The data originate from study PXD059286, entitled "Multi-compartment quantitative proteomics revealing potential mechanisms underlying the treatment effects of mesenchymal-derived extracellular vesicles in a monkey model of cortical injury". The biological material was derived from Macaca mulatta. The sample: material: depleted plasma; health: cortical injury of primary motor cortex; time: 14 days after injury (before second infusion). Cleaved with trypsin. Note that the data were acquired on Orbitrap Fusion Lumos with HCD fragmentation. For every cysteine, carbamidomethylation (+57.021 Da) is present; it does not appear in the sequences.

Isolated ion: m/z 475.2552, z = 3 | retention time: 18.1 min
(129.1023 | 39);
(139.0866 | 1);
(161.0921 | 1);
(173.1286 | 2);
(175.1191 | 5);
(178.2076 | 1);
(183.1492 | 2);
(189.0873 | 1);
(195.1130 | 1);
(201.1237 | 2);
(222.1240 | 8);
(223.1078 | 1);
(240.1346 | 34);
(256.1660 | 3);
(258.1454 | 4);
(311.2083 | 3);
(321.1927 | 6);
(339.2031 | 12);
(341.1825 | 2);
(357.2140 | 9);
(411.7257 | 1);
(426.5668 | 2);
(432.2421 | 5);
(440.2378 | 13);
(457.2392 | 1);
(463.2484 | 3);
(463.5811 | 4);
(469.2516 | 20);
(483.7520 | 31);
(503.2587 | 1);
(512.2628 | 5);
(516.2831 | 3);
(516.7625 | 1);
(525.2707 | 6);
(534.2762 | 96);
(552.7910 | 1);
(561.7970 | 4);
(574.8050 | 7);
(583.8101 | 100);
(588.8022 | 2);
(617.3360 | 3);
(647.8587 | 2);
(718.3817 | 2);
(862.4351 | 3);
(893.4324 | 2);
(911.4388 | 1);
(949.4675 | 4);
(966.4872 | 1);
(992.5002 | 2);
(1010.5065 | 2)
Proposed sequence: EKVTSGSTTTTRR [0.99]
Mass error: +0.8 ppm; Intensity explained: 78%; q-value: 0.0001; Measured neutral mass: 1422.744 Da
Peak annotations: 161.09 is TS-CO internal | 173.13 is VT-CO internal | 175.12 is y1 | 189.09 is TS internal | 201.12 is VT internal | 240.13 is b2-H2O | 258.15 is b2 | 339.20 is b3-H2O | 357.21 is b3 | 411.73 is y7++ | 432.24 is y12+++ | 440.24 is y8++ | 469.25 is parent-H2O+++ | 483.75 is y9++ | 525.27 is y10-H2O++ | 534.28 is y10++ | 574.81 is y11-H2O++ | 583.81 is y11++ | 617.34 is y5-NH3 | 647.86 is y12++ | 718.38 is y6-NH3 | 862.44 is y8-NH3 | 949.47 is y9-NH3 | 992.50 is b10